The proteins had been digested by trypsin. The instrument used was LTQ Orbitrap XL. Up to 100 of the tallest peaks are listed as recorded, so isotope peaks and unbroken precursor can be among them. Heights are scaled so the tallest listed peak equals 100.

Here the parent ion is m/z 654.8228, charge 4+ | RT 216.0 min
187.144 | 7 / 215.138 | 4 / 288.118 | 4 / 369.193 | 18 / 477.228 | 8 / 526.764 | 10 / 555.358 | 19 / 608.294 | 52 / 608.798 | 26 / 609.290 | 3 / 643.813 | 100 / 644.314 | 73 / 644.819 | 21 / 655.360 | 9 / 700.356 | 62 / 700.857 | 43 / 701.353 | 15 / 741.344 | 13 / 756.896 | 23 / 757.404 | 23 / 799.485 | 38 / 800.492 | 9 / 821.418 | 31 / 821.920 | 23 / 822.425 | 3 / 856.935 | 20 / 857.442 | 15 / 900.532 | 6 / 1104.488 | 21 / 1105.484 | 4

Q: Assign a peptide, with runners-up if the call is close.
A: TGEPVEQYAELIAYVTDRPGHDR (prob. 99%)

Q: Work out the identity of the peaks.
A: 369.19 y6^2; 477.23 y8^2; 526.76 y9^2; 608.29 y10^2; 643.81 y11^2; 700.36 y12^2; 756.90 y13^2; 821.42 y14^2; 856.94 y15^2; 288.12 b3; 741.34 b7; 1104.49 b10; 608.80 y10^2 13C; 644.31 y11^2 13C; 644.82 y11^2 13C2; 700.86 y12^2 13C; 701.35 y12^2 13C2; 757.40 y13^2 13C; 821.92 y14^2 13C; 822.43 y14^2 13C2; 857.44 y15^2 13C; 1105.48 b10 13C

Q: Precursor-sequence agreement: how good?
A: theoretical_mz=654.8227; error=+0.2 ppm.

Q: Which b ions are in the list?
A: b3, b7 and b10.

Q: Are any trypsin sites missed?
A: The peptide contains none.